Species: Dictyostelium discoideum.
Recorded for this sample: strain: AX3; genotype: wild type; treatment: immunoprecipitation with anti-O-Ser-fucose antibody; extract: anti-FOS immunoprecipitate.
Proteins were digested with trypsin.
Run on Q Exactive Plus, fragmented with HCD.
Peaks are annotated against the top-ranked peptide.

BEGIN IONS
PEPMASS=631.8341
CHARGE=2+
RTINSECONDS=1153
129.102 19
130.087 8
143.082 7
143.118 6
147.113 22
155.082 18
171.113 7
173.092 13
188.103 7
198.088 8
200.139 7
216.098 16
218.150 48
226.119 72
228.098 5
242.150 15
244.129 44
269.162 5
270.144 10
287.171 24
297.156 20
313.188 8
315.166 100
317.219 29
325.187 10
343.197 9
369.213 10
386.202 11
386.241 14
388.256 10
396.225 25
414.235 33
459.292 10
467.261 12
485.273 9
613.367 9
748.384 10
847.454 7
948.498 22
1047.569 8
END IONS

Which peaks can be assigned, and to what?
y1: 147.113
y2: 218.150
y3: 317.219
y7: 748.384
y8: 847.454
y9: 948.498
y10: 1047.569
b2: 216.098
b3: 315.166
y1-H2O: 129.102
y1-NH3: 130.087
y2-H2O: 200.139
b2-H2O: 198.088
b3-H2O: 297.156
a2: 188.103
a3: 287.171
internal VA-CO: 143.118
internal VA: 171.113
internal SQVA: 386.202

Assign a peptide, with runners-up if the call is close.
{"NTVTVESSQVAK": "99%"}

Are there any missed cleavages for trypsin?
Zero missed sites.

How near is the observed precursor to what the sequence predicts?
The computed m/z is 631.8330; the error is therefore +1.8 ppm.